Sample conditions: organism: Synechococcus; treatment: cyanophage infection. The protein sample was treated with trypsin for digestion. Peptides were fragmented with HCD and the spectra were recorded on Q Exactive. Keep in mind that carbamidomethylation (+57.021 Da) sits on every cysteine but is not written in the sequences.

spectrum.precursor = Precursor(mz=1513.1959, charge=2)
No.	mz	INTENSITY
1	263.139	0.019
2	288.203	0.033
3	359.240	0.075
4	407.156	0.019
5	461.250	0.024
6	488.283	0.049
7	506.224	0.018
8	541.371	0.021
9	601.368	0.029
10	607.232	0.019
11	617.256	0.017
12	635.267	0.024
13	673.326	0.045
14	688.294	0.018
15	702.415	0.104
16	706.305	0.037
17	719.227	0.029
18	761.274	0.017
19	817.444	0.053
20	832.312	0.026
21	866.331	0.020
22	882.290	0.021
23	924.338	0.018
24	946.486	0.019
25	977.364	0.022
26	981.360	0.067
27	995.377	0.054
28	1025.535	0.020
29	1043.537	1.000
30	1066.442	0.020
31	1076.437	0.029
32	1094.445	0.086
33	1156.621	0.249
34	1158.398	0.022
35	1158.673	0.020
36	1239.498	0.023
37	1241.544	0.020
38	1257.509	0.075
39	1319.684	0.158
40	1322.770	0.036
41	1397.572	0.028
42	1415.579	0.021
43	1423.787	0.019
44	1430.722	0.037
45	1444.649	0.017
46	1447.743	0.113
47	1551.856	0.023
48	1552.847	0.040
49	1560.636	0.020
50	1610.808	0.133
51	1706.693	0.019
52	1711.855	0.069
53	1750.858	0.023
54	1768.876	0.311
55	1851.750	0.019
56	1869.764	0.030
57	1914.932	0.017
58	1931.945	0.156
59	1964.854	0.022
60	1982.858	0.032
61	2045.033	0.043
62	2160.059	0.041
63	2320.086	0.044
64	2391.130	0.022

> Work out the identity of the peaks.
288.20 -> y2 | 359.24 -> y3 | 488.28 -> y4 | 601.37 -> y5 | 702.42 -> y6 | 817.44 -> y7 | 946.49 -> y8 | 1043.54 -> y9 | 1156.62 -> y10 | 1319.68 -> y11 | 1447.74 -> y12 | 1610.81 -> y13 | 1711.86 -> y14 | 1768.88 -> y15 | 1931.95 -> y16 | 2045.03 -> y17 | 2160.06 -> y18 | 2320.09 -> y19 | 2391.13 -> y20 | 263.14 -> b2 | 506.22 -> b5 | 635.27 -> b6 | 706.31 -> b7 | 866.33 -> b8 | 981.36 -> b9 | 1094.45 -> b10 | 1257.51 -> b11 | 1415.58 -> b13 | 1706.69 -> b15 | 1869.76 -> b16 | 1982.86 -> b17 | 1025.54 -> y9-H2O | 1430.72 -> y12-NH3 | 1750.86 -> y15-H2O | 617.26 -> b6-H2O | 688.29 -> b7-H2O | 1076.44 -> b10-H2O | 1239.50 -> b11-H2O | 1397.57 -> b13-H2O | 1560.64 -> b14-H2O | 1851.75 -> b16-H2O | 1964.85 -> b17-H2O | 407.16 -> int YAGD

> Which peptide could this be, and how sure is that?
VYAGDEACDLYGTYQYLPEDTLEAIR
Estimated confidence: 0.99
Alternative assignments: none

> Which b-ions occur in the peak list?
b2, b5, b6, b7, b8, b9, b10, b11, b13, b15, b16 and b17.

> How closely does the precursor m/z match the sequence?
With a calculated m/z of 1513.1922, the error comes to +2.4 ppm.